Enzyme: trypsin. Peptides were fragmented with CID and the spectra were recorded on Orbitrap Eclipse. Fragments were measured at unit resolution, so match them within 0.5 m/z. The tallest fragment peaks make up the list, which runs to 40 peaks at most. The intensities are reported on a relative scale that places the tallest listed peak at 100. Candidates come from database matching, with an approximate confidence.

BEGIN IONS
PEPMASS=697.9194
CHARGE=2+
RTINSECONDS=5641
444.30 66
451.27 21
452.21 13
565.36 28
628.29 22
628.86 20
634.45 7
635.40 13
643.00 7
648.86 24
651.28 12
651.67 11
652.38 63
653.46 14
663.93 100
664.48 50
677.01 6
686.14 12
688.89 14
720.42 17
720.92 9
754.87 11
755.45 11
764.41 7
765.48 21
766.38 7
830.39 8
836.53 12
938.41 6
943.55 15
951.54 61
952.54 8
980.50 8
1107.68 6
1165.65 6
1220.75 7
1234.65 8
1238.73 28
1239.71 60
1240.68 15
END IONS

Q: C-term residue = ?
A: Residue: arginine (R).

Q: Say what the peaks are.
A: 444.30 is y_4; 830.39 is y_8; 943.55 is y_9; 565.36 is b_2; 652.38 is b_3; 765.48 is b_4; 836.53 is b_5; 951.54 is b_6; 1107.68 is b_8; 1220.75 is b_9; 634.45 is b_3-H2O; 635.40 is b_3-NH3; 688.89 is precursor-H2O^2; 653.46 is b_3 iso1; 766.38 is b_4 iso1; 952.54 is b_6 iso1

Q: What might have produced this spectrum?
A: (tmtpro)-FLSIADGVLR
Certainty: confident, 99%

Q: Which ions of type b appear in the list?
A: b2, b3, b4, b5, b6, b8 and b9.

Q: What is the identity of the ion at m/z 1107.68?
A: m/z 1107.68 is labelled b_8, which refers to the first 8 residues (FLSIADGV), charge 1+.